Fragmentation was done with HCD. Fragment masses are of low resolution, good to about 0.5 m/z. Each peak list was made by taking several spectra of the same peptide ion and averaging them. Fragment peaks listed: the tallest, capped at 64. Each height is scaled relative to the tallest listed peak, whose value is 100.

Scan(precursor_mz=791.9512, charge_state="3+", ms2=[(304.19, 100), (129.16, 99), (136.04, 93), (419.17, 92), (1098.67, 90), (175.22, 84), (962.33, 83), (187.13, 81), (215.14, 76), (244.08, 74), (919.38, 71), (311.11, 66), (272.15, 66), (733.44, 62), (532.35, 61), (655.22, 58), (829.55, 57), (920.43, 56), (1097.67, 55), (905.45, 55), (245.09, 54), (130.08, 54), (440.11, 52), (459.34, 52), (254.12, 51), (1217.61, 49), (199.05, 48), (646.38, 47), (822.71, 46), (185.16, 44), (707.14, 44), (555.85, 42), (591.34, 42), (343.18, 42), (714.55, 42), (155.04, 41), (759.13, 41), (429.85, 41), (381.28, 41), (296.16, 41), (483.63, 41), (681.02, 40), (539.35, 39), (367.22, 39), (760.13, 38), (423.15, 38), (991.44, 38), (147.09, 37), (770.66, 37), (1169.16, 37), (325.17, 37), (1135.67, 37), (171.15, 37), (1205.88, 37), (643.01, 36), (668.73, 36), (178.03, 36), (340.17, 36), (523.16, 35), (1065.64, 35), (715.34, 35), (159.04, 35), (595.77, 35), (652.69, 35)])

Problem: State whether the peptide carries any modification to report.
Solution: Yes, as follows: phosphorylation on S7 and phosphorylation on S12.

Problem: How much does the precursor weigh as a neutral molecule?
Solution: 2372.832 Da, found by subtracting 1.00728 from the m/z and multiplying the difference by 3.

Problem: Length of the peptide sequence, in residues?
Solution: Its length is 22 residues.

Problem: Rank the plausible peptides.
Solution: LTGFGDS[+79.9663]DGEAS[+79.9663]DGDGSNLDER, probability 0.95

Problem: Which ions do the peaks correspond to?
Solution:
175.22 y1
187.13 a2
215.14 b2
244.08 a3
272.15 b3
304.19 y2
419.17 y3 or b4
532.35 y4
591.34 b6
646.38 y5
707.14 b13(2+)
733.44 y6
905.45 y8
962.33 y9